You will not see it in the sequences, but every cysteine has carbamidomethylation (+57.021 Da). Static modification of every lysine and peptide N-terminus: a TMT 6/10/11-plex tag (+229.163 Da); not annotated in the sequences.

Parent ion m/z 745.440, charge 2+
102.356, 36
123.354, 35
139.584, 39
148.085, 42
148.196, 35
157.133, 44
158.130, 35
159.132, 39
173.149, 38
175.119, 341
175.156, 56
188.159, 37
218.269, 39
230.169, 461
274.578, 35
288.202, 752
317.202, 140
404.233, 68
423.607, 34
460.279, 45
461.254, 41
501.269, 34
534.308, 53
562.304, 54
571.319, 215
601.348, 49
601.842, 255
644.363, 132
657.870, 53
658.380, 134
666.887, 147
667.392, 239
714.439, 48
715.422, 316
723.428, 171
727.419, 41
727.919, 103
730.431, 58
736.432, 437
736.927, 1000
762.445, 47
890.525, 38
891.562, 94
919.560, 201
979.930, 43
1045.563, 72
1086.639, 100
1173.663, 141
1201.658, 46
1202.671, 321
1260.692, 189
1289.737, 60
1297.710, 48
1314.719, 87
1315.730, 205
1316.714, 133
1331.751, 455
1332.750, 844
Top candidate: SSGTKPGEIR
Confidence: 99%
Elemental formula: C58[13C]8H114N16[15N]2O20; Bonds covered: 7 of 9; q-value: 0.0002; Observed mass: 1488.865 Da
Fragment assignments:
| m/z | ion |
|---|---|
| 175.119 | y1+ +R |
| 288.202 | y2+ +I |
| 571.319 | y5+ +PGE |
| 1086.639 | y8+ +GTK |
| 1173.663 | y9+ +S |
| 317.202 | b1+ +S |
| 404.233 | b2+ +S |
| 461.254 | b3+ +G |
| 562.304 | b4+ +T |
| 919.560 | b5+ +K |
| 460.279 | b5++ |
| 1202.671 | b8+ +PGE |
| 601.842 | b8++ |
| 658.380 | b9++ +I |
| 534.308 | a4+ |
| 891.562 | a5+ |
| 736.432 | p-H2O++ |
| 736.927 | p-NH3++ |
| 230.169 | tag ion |

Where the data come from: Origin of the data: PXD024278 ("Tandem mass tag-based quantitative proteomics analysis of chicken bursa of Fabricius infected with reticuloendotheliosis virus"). Derived from Gallus gallus. Sample details: strain: specific-pathogen-free chicken; material: bursa of Fabricius; fraction: 5. Proteins were proteolysed with trypsin. Acquired on Q Exactive Plus with HCD.